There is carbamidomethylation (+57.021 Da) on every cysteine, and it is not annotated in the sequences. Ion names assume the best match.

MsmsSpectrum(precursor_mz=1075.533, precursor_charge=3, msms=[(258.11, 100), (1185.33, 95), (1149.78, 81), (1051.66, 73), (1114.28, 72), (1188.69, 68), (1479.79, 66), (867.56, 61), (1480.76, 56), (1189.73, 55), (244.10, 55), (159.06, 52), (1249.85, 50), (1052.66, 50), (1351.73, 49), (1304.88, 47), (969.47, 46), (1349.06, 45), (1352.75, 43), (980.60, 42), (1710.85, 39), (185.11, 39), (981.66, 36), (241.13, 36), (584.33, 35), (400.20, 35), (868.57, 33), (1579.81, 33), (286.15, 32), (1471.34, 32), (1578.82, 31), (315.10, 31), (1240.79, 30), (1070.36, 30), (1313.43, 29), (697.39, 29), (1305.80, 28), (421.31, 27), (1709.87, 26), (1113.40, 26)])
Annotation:
159.06 → imm. W
185.11 → y1
258.11 → a2
286.15 → b2
400.20 → b3
421.31 → y3
584.33 → y4
697.39 → y5
867.56 → y7
868.57 → y7 13C
969.47 → y16^2
980.60 → y8
1051.66 → y9
1052.66 → y9 13C
1070.36 → y18^2
1113.40 → y19^2
1188.69 → y10
1189.73 → y10 13C
1313.43 → y23^2
1349.06 → y24^2
1351.73 → y11
1352.75 → y11 13C
1471.34 → b26^2
1479.79 → y12
1480.76 → y12 13C
1578.82 → y13
1579.81 → y13 13C
1709.87 → y14
Top candidate: WVNEAQEAASSDNIMVQYHALGLLYHVR[Label:13C(6)15N(4)], secure
Mods: a heavy SILAC label on R28 | Molecular formula: C137[13C]6H216N36[15N]4O43S | From protein: Coatomer subunit gamma-1 (COPG1, Q9Y678) | Location: 177-204 | Taxon: Homo sapiens | Observed mass: 3223.577 Da

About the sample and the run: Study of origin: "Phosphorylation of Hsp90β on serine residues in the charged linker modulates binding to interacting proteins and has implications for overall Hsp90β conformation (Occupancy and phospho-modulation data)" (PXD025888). The sample was obtained from Homo sapiens. The measurements were made on Orbitrap Fusion. Low-resolution MS/MS; allow 0.5 m/z on fragment masses.